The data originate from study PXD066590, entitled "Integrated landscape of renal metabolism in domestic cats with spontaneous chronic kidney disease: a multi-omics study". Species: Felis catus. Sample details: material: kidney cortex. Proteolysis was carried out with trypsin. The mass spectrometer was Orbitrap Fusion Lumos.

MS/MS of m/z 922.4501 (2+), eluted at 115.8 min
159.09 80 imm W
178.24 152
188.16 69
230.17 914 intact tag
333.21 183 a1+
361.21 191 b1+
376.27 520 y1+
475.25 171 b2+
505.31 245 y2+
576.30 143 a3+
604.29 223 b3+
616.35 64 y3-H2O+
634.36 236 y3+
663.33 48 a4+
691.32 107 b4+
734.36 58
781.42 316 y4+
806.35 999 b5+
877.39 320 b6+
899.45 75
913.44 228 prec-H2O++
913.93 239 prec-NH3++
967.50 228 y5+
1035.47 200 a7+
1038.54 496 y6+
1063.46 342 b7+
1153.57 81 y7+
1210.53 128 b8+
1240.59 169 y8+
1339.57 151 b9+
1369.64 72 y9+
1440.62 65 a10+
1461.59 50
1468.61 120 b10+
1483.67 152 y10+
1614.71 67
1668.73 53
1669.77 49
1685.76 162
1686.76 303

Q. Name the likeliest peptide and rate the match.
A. {"(tmt)-MNESDAWFEEK(tmt)": "99%"}

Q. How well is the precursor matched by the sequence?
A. Theoretical m/z = 922.4505, thus error = -0.4 ppm.

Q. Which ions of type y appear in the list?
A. y1, y2, y3, y4, y5, y6, y7, y8, y9 and y10.